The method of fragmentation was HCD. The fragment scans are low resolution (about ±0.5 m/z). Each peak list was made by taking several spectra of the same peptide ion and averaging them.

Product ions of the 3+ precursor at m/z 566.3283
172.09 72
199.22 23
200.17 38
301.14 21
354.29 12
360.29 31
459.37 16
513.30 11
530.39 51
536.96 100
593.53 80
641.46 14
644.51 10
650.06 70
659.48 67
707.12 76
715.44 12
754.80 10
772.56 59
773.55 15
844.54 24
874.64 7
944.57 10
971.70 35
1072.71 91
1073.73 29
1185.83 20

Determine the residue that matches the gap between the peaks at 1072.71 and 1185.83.
Here the gap is 113.12, a match for leucine or isoleucine (L/I) with its residue mass of 113.08.

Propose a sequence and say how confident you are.
GNLNLITQALEAVGRK
Assignment confidence: high
Other possibilities: none close

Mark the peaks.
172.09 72 b_2
199.22 23 ?
200.17 38 b_4++
301.14 21 ?
354.29 12 ?
360.29 31 y_3
459.37 16 y_4
513.30 11 ?
530.39 51 y_5
536.96 100 y_10++
593.53 80 y_11++
641.46 14 ?
644.51 10 ?
650.06 70 y_12++
659.48 67 y_6
707.12 76 y_13++
715.44 12 ?
754.80 10 y_14-H2O++
772.56 59 y_7
773.55 15 y_7 13C
844.54 24 ?
874.64 7 ?
944.57 10 ?
971.70 35 y_9
1072.71 91 y_10
1073.73 29 y_10 13C
1185.83 20 y_11

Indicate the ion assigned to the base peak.
The identity of the m/z 536.96 peak is y_10++: the last 10 residues (TQALEAVGRK), charge 2+.

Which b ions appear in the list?
b2 and b4.

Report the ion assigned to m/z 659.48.
The ion observed at m/z 659.48 is y_6. It represents the last 6 residues (EAVGRK), charge 1+.

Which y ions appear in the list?
y3, y4, y5, y6, y7, y9, y10, y11, y12 and y13.